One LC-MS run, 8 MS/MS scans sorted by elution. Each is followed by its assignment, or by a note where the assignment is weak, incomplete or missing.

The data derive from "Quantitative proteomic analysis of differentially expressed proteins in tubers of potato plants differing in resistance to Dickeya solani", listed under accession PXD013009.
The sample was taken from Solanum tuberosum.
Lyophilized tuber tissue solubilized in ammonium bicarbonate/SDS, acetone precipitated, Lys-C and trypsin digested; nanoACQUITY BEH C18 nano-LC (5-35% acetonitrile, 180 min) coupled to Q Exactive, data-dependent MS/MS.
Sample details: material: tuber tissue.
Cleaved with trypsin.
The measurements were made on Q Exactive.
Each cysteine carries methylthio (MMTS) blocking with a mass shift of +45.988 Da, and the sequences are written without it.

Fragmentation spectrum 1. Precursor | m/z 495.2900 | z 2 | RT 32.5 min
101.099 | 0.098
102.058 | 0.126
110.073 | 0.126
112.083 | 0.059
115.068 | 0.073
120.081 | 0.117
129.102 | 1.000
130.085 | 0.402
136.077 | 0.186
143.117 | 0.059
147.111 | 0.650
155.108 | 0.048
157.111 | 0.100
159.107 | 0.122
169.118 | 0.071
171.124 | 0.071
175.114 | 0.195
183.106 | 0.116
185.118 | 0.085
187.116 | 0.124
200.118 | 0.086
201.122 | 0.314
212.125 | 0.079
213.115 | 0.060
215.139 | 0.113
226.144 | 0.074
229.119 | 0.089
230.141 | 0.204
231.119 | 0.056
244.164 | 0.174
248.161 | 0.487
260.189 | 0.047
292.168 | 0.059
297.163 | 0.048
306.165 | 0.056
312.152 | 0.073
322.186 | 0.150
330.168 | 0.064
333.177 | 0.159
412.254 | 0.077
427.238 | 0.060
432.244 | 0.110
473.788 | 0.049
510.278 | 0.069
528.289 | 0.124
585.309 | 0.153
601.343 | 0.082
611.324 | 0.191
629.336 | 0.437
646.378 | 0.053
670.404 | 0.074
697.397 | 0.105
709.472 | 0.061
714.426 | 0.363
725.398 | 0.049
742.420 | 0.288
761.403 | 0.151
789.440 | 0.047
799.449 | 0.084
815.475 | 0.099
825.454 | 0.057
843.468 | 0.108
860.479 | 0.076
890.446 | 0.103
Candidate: TVEWLLTK, probability 25%
Peak identities:
129.102: y1-H2O
130.085: y1-NH3
147.111: y1
201.122: b2
248.161: y2
312.152: b3-H2O
330.168: b3
611.324: b5-H2O
629.336: b5
714.426: a6
742.420: b6
789.440: y6
815.475: a7
825.454: b7-H2O
843.468: b7

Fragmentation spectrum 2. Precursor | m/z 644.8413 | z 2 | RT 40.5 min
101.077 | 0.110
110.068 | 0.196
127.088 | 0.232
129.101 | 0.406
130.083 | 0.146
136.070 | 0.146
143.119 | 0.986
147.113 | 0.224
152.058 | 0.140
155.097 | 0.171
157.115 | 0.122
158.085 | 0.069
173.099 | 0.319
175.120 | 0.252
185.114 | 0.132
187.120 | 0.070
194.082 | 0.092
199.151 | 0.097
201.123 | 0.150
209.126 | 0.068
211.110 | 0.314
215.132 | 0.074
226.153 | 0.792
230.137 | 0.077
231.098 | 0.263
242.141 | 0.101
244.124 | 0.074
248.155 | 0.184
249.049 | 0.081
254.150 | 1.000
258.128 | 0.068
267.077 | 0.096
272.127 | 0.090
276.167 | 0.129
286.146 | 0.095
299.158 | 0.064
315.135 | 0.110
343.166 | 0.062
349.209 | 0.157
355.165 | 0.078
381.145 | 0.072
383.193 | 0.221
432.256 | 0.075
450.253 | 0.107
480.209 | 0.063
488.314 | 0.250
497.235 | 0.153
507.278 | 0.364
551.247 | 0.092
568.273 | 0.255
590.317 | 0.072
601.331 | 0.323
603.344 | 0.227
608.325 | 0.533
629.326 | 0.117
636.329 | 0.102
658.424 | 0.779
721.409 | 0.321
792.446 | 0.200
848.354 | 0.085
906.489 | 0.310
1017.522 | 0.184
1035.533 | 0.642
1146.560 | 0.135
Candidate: VQENPLTGTTTK, probability 95%
Formula: C54H93N15O21
Share of listed intensity explained: 21%
Stretches of unproven order: V1-P5
Peak identities:
129.101: y1-H2O
147.113: y1
211.110: b2-NH3
349.209: y3
450.253: y4
507.278: y5
551.247: b5-NH3
568.273: b5
590.317: y6-H2O
608.325: y6
636.329: precursor-NH3++
721.409: y7

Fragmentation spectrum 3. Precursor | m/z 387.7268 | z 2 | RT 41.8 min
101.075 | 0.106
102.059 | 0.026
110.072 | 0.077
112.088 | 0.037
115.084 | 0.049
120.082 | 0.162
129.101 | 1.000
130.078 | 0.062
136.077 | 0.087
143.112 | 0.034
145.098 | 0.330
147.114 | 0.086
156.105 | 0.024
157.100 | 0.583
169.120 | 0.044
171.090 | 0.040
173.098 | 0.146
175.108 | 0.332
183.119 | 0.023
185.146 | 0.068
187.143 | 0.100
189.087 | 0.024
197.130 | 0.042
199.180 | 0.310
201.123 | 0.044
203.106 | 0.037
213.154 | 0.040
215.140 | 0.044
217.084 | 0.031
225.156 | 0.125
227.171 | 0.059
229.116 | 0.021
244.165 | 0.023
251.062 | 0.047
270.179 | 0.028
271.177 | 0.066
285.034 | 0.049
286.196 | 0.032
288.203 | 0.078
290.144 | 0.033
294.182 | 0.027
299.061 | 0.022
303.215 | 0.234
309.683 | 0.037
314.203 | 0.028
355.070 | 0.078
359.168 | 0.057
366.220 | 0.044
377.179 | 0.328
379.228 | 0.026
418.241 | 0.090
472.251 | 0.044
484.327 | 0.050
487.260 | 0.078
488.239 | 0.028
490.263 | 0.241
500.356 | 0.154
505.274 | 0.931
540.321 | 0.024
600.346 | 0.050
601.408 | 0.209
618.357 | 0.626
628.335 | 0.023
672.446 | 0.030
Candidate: no reliable match

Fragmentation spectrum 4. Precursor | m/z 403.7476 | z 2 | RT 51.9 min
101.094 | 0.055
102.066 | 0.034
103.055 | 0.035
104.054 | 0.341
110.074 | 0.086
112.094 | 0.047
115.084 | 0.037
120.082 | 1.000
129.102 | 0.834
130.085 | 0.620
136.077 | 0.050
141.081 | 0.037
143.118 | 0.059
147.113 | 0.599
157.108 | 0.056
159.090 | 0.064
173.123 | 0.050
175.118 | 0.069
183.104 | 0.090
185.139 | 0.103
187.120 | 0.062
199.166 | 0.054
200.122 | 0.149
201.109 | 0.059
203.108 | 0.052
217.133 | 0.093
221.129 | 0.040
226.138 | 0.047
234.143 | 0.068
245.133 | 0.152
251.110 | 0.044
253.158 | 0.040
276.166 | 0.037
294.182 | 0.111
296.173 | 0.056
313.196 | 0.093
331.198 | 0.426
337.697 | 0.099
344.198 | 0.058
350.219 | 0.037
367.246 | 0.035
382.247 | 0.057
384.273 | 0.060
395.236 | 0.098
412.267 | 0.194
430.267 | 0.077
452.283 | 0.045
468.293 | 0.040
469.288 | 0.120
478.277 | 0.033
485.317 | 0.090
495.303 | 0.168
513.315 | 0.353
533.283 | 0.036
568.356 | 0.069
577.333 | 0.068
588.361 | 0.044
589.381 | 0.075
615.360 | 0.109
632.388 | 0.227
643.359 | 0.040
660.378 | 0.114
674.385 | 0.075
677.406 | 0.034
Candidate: none found

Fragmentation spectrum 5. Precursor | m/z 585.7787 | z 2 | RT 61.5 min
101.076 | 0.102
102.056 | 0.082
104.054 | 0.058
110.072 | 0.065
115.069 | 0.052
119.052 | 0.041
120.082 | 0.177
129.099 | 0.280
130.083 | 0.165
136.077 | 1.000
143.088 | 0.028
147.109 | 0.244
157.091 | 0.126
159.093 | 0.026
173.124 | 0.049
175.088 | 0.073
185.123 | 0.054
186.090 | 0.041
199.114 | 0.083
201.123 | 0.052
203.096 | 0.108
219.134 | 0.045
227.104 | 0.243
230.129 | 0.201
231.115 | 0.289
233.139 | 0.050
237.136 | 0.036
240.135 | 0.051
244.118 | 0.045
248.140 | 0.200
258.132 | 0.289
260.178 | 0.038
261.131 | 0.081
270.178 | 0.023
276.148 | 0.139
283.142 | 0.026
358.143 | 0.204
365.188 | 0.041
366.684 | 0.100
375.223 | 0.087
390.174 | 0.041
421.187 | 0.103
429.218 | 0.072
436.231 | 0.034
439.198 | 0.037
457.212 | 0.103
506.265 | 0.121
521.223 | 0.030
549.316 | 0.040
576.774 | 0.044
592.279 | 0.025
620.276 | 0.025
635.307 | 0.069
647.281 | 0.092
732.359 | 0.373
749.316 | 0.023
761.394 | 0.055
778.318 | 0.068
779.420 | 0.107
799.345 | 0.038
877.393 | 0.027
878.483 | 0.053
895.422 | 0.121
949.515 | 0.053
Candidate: QFYPEMVEK, probability 95%
Formula: C54H79N11O16S
Share of listed intensity explained: 45%
Stretches of unproven order: Q1-F2, V7-K9
Peak identities:
102.056: immonium E
104.054: immonium M
120.082: immonium F
136.077: immonium Y
248.140: a2
358.143: int. PEM
366.684: y6++
375.223: y3
421.187: b3-H2O
439.198: b3
457.212: int. PEMV
506.265: y4
576.774: precursor-H2O++
635.307: y5
647.281: b5-H2O
732.359: y6
778.318: b6-H2O
877.393: b7-H2O
895.422: y7

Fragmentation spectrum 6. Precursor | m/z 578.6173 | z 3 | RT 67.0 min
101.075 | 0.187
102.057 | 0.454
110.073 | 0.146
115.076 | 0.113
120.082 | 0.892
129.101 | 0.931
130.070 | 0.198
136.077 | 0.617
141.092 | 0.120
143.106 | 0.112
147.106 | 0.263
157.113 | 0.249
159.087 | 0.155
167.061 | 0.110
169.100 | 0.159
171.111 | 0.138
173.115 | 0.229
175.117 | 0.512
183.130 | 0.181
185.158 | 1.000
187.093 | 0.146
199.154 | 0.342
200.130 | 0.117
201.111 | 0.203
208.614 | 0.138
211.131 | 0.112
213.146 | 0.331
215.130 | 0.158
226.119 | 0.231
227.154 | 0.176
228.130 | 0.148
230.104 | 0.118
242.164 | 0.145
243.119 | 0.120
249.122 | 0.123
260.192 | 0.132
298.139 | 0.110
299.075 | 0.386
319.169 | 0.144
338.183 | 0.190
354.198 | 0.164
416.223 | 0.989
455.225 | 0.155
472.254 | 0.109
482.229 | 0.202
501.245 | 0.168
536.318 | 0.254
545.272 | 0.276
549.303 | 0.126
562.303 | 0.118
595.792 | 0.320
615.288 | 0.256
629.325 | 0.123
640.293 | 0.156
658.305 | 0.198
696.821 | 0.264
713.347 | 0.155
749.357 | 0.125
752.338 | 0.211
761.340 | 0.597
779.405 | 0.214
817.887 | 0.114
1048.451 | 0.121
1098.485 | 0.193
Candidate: VIESDVQPGDLCTRR, probability 85%
Formula: C70H120N22O25S2
Share of listed intensity explained: 14%
Stretches of unproven order: S4-D5, V6-Q7, P8-R14
Peak identities:
175.117: y1
482.229: y8++
595.792: y10++
696.821: y12++
752.338: y13-H2O++
761.340: y13++
817.887: y14++

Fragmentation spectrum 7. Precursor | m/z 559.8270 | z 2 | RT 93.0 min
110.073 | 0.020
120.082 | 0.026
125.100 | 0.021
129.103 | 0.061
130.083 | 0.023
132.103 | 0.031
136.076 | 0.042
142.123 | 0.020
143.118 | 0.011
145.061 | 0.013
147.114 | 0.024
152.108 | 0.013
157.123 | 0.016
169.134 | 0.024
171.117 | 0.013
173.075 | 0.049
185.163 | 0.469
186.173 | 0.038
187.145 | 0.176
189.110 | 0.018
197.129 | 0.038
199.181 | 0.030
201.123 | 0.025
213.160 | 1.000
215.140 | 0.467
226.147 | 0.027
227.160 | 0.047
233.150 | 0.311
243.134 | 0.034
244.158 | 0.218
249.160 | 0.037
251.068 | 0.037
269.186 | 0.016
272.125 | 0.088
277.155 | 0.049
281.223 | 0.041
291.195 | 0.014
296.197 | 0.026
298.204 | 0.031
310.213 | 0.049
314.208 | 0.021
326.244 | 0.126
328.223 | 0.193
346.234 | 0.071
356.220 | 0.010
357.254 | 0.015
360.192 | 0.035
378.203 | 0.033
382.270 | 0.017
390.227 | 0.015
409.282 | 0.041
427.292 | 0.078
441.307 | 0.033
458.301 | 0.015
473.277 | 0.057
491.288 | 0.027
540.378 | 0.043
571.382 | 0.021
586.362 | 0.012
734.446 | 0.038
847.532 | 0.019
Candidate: DGVLYITIPK, probability 80%
Peak identities:
129.103: y1-H2O
136.076: immonium Y
145.061: a2
147.114: y1
272.125: b3
357.254: y3
458.301: y4
571.382: y5
734.446: y6
847.532: y7

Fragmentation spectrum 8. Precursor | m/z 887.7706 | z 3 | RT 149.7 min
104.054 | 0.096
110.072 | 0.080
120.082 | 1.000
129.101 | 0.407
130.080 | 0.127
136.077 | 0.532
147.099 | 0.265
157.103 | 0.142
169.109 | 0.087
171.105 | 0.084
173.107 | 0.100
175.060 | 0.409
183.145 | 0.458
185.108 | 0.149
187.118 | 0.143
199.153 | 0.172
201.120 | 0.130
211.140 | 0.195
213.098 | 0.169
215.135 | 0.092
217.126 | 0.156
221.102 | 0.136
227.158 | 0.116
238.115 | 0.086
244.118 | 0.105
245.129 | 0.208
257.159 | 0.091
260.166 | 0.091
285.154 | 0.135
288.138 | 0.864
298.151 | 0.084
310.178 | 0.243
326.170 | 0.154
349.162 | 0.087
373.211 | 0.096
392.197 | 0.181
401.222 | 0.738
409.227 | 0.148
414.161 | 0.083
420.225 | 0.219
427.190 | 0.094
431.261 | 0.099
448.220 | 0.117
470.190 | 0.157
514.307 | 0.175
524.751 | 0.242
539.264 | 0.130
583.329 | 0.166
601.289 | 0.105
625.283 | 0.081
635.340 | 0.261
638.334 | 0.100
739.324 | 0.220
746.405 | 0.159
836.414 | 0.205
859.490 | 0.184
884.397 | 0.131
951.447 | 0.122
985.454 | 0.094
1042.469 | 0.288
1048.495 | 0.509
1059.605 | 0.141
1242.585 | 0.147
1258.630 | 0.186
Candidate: GVYGAPFFFVNGFPLPDGGSPLDYK, probability 90%
Formula: C130H177N27O34
Share of listed intensity explained: 36%
Stretches of unproven order: G1-A5, P6-F13, P14-L15, G18-S20, P21-D23, Y24-K25
Peak identities:
120.082: immonium F
129.101: a2
136.077: immonium Y
310.178: y2
326.170: int. LPD
392.197: int. PFF
414.161: int. PDGGS
420.225: a5
448.220: b5
524.751: y10++
539.264: int. PFFF
635.340: y5
638.334: int. PFFFV
836.414: y8
951.447: y9
1048.495: y10
1258.630: y12